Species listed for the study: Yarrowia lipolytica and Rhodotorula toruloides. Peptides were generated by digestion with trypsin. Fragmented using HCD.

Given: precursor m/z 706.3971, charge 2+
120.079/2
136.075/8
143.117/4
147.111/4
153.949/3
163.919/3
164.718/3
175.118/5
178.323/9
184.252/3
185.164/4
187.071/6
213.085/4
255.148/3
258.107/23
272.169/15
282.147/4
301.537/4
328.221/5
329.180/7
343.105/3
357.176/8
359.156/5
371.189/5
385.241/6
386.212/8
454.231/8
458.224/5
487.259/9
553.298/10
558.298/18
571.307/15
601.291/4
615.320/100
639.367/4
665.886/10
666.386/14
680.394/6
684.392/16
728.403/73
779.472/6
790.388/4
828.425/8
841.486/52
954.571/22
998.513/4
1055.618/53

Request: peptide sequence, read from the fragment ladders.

The precursor appears at m/z 706.3971 with charge 2+; its neutral mass is 1410.780 Da.

Series: y; read from: C-terminus; start: water plus a proton (19.018):
y1 175.118: +156.100 = R
y2 272.169: +97.051 = P
y3 386.212: +114.043 = N
y4 487.259: +101.047 = T
y5 558.298: +71.039 = A
y6 615.320: +57.022 = G
y7 728.403: +113.083 = L/I
y8 841.486: +113.083 = L/I
y9 954.571: +113.085 = L/I
y10 1055.618: +101.047 = T
The last y ion falls 356.17 short of MH+, which corresponds to a gap that could be C(+125.05) + K

b ions, from the N-terminus, starting at a proton (1.007):
b 187.071: +186.064 = a gap that could be W, or A + D, or E + G
b 258.107: +71.036 = A
b 357.176: +99.069 = V
b 458.224: +101.048 = T
b 571.307: +113.083 = L/I
b 684.392: +113.085 = L/I

From these steps alone: [gap 186.064]AVTLLLGATNPR. L is written for L/I.

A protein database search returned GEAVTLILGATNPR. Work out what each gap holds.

186.064: GE, 186.064 by calculation
Total: 1410.783 Da calculated, 1410.780 Da from the precursor.

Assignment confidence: secure, 99%
Annotation:
y6 615.320
y7 728.403
y10 1055.618
y8 841.486
b3 258.107
y9 954.571
y5 558.298
b7 684.392
b6 571.307
y2 272.169
b7-H2O 666.386
b6-H2O 553.298
y4 487.259
b4 357.176
y3 386.212
a4 329.180
AVTL internal 385.241
b2 187.071
b8-H2O 779.472
y1 175.118
b5 458.224
TLI internal 328.221
y2-NH3 255.148